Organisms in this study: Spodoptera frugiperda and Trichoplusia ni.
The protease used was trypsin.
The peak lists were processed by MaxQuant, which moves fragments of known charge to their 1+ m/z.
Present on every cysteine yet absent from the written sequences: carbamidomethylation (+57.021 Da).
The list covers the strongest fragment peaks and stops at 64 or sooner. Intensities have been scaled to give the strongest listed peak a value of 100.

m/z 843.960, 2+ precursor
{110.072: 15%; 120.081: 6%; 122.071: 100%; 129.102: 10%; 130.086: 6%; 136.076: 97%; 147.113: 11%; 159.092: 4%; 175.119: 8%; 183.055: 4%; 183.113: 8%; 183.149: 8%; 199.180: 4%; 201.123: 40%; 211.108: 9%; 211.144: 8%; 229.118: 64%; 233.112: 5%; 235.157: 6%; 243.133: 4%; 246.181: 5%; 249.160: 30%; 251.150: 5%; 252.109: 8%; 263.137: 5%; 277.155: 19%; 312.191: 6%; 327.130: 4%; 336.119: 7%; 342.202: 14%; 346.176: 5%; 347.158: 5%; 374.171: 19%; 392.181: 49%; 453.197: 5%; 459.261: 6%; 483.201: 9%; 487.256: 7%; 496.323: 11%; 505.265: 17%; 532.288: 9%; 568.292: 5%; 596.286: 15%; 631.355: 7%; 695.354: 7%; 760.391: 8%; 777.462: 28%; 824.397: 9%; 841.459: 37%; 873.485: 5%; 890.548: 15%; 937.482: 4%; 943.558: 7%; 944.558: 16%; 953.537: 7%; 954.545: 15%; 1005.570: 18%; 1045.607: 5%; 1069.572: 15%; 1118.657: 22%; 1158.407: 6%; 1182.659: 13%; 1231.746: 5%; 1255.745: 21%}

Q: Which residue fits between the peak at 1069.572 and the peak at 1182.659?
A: The gap amounts to 113.087; the matching residue is leucine or isoleucine (L/I) at residue mass 113.084.

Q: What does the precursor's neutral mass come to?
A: It comes to 1685.905 Da, via (m/z − 1.00728) × 2.

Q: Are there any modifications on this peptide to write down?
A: Yes, namely oxidation on M10.

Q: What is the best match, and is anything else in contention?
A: {"EVYILDLPTM[Oxidation]HIVK": "99%"}

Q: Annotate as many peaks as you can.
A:
| m/z | ion |
|---|---|
| 110.07 | imm. H |
| 129.10 | y(1)-H2O |
| 130.09 | y(1)-NH3 |
| 136.08 | imm. Y |
| 147.11 | y(1) |
| 183.15 | int. LP-CO |
| 201.12 | a(2) |
| 211.11 | b(2)-H2O |
| 211.14 | int. LP |
| 229.12 | b(2) |
| 246.18 | y(2) |
| 249.16 | int. YI-CO |
| 251.15 | int. HI |
| 263.14 | int. VY |
| 277.16 | int. YI |
| 312.19 | int. LPT |
| 342.20 | int. ILD |
| 374.17 | b(3)-H2O |
| 392.18 | b(3) |
| 483.20 | int. PTM[Oxidation]H |
| 487.26 | b(4)-H2O |
| 496.32 | y(4) |
| 505.27 | b(4) |
| 596.29 | int. PTM[Oxidation]HI |
| 695.35 | int. PTM[Oxidation]HIV |
| 777.46 | y(7)-CH4SO |
| 841.46 | y(7) |
| 890.55 | y(8)-CH4SO |
| 954.55 | y(8) |
| 1005.57 | y(9)-CH4SO |
| 1069.57 | y(9) |
| 1118.66 | y(10)-CH4SO |
| 1182.66 | y(10) |
| 1231.75 | y(11)-CH4SO |

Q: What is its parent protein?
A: Exportin-5 (LOC118263828, A0A9R0EG88, Spodoptera frugiperda), residues 1159 to 1172.

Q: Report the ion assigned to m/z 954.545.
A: Ion: y(8). m/z: 954.545. Corresponds to the last 8 residues (LPTMHIVK), charge 1+.